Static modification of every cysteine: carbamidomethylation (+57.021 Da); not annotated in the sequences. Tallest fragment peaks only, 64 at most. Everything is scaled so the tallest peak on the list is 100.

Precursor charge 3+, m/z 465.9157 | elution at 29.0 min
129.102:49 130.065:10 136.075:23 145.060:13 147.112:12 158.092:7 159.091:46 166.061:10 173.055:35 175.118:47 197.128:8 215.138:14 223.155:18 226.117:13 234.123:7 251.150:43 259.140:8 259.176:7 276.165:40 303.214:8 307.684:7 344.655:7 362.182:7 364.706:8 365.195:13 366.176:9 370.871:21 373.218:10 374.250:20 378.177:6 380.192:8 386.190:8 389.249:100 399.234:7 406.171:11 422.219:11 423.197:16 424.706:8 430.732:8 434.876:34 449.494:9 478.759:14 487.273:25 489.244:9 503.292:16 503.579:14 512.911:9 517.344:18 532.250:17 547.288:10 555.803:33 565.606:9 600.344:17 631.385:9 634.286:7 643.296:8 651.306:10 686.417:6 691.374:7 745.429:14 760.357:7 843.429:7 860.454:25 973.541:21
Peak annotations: y1 at 175.118; y2 at 276.165; y3 at 389.249; y4 at 517.344; y4^2 at 259.176; y5 at 631.385; y6 at 745.429; y6^2 at 373.218; y7 at 860.454; y7^2 at 430.732; y8 at 973.541; y8^2 at 487.273; y9^2 at 555.803; y9^3 at 370.871; b1 at 173.055; b3 at 423.197; b5 at 651.306; y1-NH3 at 158.092; y2-NH3 at 259.140; y5-NH3^2 at 307.684; y6-NH3^2 at 364.706; y7-NH3 at 843.429; y7-NH3^2 at 422.219; y8-NH3^2 at 478.759; y9-NH3^2 at 547.288; a1 at 145.060; LT-H2O internal at 197.128; LT internal at 215.138; LH-CO internal at 223.155; LH internal at 251.150; HLD internal at 366.176
Interpretation: [Carbamyl]-ELHLDNNKLTR 99%
Formula: C58H98N20O20 | Theoretical neutral mass: 1394.7266 Da | Matched intensity: 58% | Cleavages seen: 10 of 10 | Protein: Decorin (DCN, P07585) | Protein positions: 273-283 | Neutral mass: 1394.725 Da | Order not fixed by the main ion series: none

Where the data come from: The sample is from Homo sapiens. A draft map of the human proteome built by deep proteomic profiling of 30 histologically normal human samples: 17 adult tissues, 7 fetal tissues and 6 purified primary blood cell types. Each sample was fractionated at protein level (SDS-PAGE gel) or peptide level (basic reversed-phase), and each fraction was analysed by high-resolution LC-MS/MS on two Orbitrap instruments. The sample: clinical group: histologically normal; time: fetal; material: testis; extract: basic reversed-phase peptide fractionation; method: basic reversed-phase fractionation, LTQ Orbitrap Elite; fraction: 25. Proteolysis: trypsin. MS/MS fragmentation: HCD.